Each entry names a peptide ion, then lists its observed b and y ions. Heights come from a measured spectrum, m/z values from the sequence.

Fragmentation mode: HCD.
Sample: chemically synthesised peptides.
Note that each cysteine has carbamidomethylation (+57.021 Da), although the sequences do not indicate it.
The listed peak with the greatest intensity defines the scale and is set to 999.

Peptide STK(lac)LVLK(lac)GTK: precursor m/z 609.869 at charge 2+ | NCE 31
[147.1128 849] <y1>
[189.0870 108] <b2>
[248.1605 176] <y2>
[305.1819 301] <y3>
[389.2031 321] <b3>
[502.2871 104] <b4>
[505.2980 351] <y4>
[566.3528 23] <y9(2+)>
[618.3821 552] <y5>
[717.4505 504] <y6>
[830.5346 999] <y7>
[1030.6506 186] <y8>
[1072.6249 19] <b9>

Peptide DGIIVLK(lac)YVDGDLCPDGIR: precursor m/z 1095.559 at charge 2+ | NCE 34
[173.0557 20] <b2>
[175.1190 298] <y1>
[286.1397 985] <b3>
[288.2030 39] <y2>
[345.2245 999] <y3>
[399.2238 629] <b4>
[498.2922 325] <b5>
[557.3042 436] <y5>
[611.3763 72] <b6>
[811.4924 92] <b7>
[974.5557 49] <b8>
[1002.4673 72] <y9>

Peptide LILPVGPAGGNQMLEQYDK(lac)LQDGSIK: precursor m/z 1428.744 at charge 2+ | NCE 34
[147.1128 170] <y1>
[227.1754 999] <b2>
[260.1969 174] <y2>
[347.2289 154] <y3>
[404.2504 736] <y4>
[437.3122 149] <b4>
[519.2773 641] <y5>
[647.3359 556] <y6>
[760.4199 568] <y7>
[960.5360 526] <y8>
[1075.5630 439] <y9>
[1132.5468 231] <y20(2+)>
[1161.0575 287] <y21(2+)>
[1238.6263 397] <y10>
[1259.1182 589] <y23(2+)>
[1366.6849 473] <y11>
[1495.7275 438] <y12>
[1608.8115 369] <y13>

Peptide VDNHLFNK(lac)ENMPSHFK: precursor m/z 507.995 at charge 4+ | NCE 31
[147.1128 456] <y1>
[215.1026 67] <b2>
[290.1479 48] <b5(2+)>
[294.1812 123] <y2>
[308.1661 276] <y5(2+)>
[373.6863 67] <y6(2+)>
[428.5387 34] <b10(3+)>
[430.7078 35] <y7(2+)>
[431.2401 150] <y3>
[435.2082 51] <y10(3+)>
[466.2045 259] <b4>
[472.2188 20] <b11(3+)>
[484.2310 11] <y11(3+)>
[495.2291 40] <y8(2+)>
[518.2722 181] <y4>
[520.7616 109] <b8(2+)>
[579.2885 155] <b5>
[585.2829 115] <b9(2+)>
[595.2872 18] <y9(2+)>
[615.3250 999] <y5>
[628.2896 50] <b15(3+)>
[642.3044 50] <b10(2+)>
[652.3086 29] <y10(2+)>
[725.8428 4] <y11(2+)>
[726.3569 120] <b6>
[746.3654 180] <y6>
[756.3510 61] <b12(2+)>
[840.3999 115] <b7>
[860.4083 111] <y7>
[989.4509 71] <y8>
[1040.5160 48] <b8>
[1169.5586 47] <b9>
[1189.5670 4] <y9>

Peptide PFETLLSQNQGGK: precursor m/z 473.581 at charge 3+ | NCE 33
[147.1128 280] <y1>
[204.1343 156] <y2>
[245.1284 543] <b2>
[252.1323 24] <y5(2+)>
[261.1557 490] <y3>
[316.1616 29] <y6(2+)>
[359.6776 43] <y7(2+)>
[374.1711 770] <b3>
[389.2143 195] <y4>
[475.2187 739] <b4>
[503.2572 660] <y5>
[588.3028 384] <b5>
[631.3158 197] <y6>
[701.3868 53] <b6>
[718.3478 999] <y7>
[831.4319 95] <y8>

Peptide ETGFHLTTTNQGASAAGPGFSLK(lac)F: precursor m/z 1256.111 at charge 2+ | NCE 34
[366.2024 999] <y2>
[479.2864 82] <y3>
[572.2463 239] <b5>
[685.3304 419] <b6>
[713.3868 74] <y5>
[786.3781 290] <b7>
[867.4611 391] <y7>
[887.4258 121] <b8>
[924.4825 266] <y8>
[988.4734 52] <b9>
[995.5197 59] <y9>
[1102.5164 202] <b10>
[1153.5887 73] <y11>
[1230.5750 225] <b11>
[1287.5964 169] <b12>
[1358.6335 265] <b13>
[1445.6655 122] <b14>
[1516.7026 213] <b15>
[1587.7397 341] <b16>
[1644.7612 241] <b17>

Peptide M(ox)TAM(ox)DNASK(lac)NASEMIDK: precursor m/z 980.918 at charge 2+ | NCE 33
[147.1128 333] <y1>
[249.0903 999] <b2>
[262.1397 831] <y2>
[320.1275 519] <b3>
[375.2238 254] <y3>
[467.1629 163] <b4>
[506.2643 493] <y4>
[635.3069 213] <y5>
[722.3389 561] <y6>
[793.3760 364] <y7>
[907.4008 727] <y16(2+)>
[907.4189 727] <y8>
[1107.5350 473] <y9>
[1194.5671 975] <y10>
[1265.6042 523] <y11>
[1379.6471 205] <y12>
[1494.6741 287] <y13>

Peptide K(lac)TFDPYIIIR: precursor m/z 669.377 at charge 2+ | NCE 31
[175.1190 295] <y1>
[288.2030 67] <y2>
[302.1711 267] <b2>
[387.7473 27] <y6(2+)>
[401.2871 148] <y3>
[449.2395 65] <b3>
[514.3712 39] <y4>
[564.2664 69] <b4>
[582.3210 3] <b9(2+)>
[661.3192 12] <b5>
[677.4344 48] <y5>
[774.4872 999] <y6>
[889.5142 180] <y7>
[937.4666 2] <b7>
[1036.5826 365] <y8>
[1050.5507 8] <b8>
[1137.6302 164] <y9>

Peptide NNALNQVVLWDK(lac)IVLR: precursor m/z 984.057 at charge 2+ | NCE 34
[175.1190 217] <y1>
[229.0931 690] <b2>
[288.2030 105] <y2>
[300.1302 832] <b3>
[387.2714 127] <y3>
[413.2143 108] <b4>
[500.3555 69] <y4>
[527.2573 55] <b5>
[655.3158 90] <b6>
[700.4716 476] <y5>
[754.3842 46] <b7>
[815.4985 272] <y6>
[1001.5778 553] <y7>
[1114.6619 707] <y8>
[1213.7303 999] <y9>
[1312.7987 475] <y10>
[1440.8573 250] <y11>
[1554.9003 512] <y12>
[1667.9843 144] <y13>
[1739.0214 32] <y14>

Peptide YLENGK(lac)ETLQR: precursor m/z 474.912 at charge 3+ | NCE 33
[175.1190 999] <y1>
[208.6344 23] <y3(2+)>
[277.1547 360] <b2>
[303.1775 668] <y2>
[406.1973 74] <b3>
[416.2616 221] <y3>
[517.3093 169] <y4>
[577.2617 64] <b5>
[646.3519 291] <y5>
[846.4680 65] <y6>
[903.4894 100] <y7>
[1017.5323 61] <y8>